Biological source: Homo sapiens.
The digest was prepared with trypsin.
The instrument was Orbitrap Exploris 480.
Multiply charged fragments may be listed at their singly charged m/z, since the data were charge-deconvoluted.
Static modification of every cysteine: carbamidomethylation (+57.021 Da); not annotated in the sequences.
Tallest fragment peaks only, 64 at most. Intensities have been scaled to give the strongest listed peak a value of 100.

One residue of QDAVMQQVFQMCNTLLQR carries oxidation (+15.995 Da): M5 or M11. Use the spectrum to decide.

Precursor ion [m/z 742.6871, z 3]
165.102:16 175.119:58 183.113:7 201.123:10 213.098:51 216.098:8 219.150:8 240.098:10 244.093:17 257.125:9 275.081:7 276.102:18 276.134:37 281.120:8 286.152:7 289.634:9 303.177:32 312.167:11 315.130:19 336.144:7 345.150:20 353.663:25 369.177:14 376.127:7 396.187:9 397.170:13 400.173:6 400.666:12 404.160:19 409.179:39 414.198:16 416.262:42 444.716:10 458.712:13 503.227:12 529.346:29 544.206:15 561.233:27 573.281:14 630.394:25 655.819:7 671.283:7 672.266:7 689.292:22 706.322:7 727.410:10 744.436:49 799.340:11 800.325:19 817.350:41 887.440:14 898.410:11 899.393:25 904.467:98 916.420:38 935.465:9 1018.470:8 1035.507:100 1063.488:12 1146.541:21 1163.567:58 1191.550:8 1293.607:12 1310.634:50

Compatible with y8 at 1035.507, y9 at 1163.567 and y10 at 1310.634: M5. Not compatible: M11. The site is M5: QDAVM[Oxidation]QQVFQMCNTLLQR.

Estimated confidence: firm
Ion assignments: [(175.119, "y1"), (216.098, "a2"), (244.093, "b2"), (257.125, "internal-QQ"), (275.081, "internal-CN"), (276.102, "internal-M[Oxidation]Q"), (276.134, "internal-FQ"), (286.152, "y2-NH3"), (303.177, "y2"), (315.130, "b3"), (376.127, "internal-CNT"), (396.187, "b4-H2O"), (397.170, "b4-NH3"), (404.160, "internal-M[Oxidation]QQ"), (414.198, "b4"), (416.262, "y3"), (503.227, "internal-VM[Oxidation]QQ"), (529.346, "y4"), (544.206, "b5-NH3"), (561.233, "b5"), (573.281, "y9-H2O^2+"), (630.394, "y5"), (655.819, "y10^2+"), (671.283, "b6-H2O"), (672.266, "b6-NH3"), (689.292, "b6"), (727.410, "y6-NH3"), (744.436, "y6"), (799.340, "b7-H2O"), (800.325, "b7-NH3"), (817.350, "b7"), (887.440, "y7-NH3"), (898.410, "b8-H2O"), (899.393, "b8-NH3"), (904.467, "y7"), (916.420, "b8"), (1035.507, "y8"), (1063.488, "b9"), (1146.541, "y9-NH3"), (1163.567, "y9"), (1191.550, "b10"), (1293.607, "y10-NH3"), (1310.634, "y10")]